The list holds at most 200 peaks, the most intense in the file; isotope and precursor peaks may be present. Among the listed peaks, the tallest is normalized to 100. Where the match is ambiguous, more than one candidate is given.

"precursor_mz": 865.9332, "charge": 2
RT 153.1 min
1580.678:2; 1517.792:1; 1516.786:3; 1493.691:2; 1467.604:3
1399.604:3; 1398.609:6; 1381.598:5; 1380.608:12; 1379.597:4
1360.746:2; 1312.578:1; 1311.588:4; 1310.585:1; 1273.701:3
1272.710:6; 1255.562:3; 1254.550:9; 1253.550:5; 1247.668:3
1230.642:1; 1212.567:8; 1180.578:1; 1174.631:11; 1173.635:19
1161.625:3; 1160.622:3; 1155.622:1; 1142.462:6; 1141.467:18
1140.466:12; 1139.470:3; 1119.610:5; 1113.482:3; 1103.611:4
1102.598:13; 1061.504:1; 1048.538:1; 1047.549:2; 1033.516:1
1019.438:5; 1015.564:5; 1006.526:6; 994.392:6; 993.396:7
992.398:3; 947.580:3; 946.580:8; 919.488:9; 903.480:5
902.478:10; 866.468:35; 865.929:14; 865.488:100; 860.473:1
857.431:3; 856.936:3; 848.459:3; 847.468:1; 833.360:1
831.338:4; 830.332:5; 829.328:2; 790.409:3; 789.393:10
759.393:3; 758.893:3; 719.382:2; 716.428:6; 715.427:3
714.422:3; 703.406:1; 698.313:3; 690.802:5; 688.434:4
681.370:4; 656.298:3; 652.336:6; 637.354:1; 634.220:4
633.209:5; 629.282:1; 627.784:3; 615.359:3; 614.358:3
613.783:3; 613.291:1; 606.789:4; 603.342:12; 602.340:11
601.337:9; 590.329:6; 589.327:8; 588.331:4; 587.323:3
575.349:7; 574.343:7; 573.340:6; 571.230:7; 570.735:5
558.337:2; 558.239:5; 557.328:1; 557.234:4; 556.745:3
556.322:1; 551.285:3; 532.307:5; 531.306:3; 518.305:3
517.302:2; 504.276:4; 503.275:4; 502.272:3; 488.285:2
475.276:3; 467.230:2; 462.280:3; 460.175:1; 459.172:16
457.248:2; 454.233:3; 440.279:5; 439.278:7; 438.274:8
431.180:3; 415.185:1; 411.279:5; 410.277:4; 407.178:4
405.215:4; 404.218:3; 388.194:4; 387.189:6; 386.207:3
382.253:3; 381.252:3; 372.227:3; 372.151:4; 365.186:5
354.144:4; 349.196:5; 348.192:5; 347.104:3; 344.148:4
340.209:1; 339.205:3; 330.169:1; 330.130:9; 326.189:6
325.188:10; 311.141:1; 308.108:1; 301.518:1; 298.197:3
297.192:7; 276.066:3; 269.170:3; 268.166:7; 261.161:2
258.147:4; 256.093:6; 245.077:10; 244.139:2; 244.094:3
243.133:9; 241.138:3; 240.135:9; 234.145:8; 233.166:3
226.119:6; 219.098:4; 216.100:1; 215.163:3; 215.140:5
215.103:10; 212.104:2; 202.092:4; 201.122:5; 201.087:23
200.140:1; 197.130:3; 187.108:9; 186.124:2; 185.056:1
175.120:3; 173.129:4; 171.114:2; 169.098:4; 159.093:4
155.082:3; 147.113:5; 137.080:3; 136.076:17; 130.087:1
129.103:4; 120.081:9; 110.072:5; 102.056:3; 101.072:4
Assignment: DVDEVASLLHTSVMSK
Assignment confidence: 99%
Precursor error: -2.2 ppm | Bonds covered: 13 of 15 | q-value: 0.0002 | Observed mass: 1729.852 Da | Order not shown by the fragments: D1-V2, S12-V13
Identified fragments: y11 = 1173.635; b4 = 459.172; y10 = 1102.598; y11 isotope = 1174.631; y8 = 902.478; b2 = 215.103; y7 = 789.393; a2 = 187.108; b3 = 330.130; internal-VAS-H2O = 240.135; y2 = 234.145; y6 = 652.336; internal-EVAS = 387.189; y12 = 1272.710; y1 = 147.113; b5 = 558.239; y8 isotope = 903.480; immonium H = 110.072; y3 = 365.186; y9 = 1015.564; internal-VAS = 258.147; internal-VDE = 344.148; y1-H2O = 129.103; y11++ = 587.323; y14++ = 758.893; precursor-H2O++ = 856.936; y5 = 551.285; immonium E = 102.056; a4 = 431.180; y14++ isotope = 759.393; precursor-H2O++ isotope = 857.431; y14 = 1516.786; internal-VAS-H2O isotope = 241.138; y1-NH3 = 130.087; b4 isotope = 460.175; internal-DEVA = 415.185; b6 = 629.282; b11 = 1180.578; y11-H2O = 1155.622; y14 isotope = 1517.792

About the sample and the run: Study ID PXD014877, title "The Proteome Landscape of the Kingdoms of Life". Conditions of this sample: organism: Gallus gallus; fraction: high-pH fraction 7. The protease used was trypsin. Instrument and fragmentation method: Q Exactive, HCD.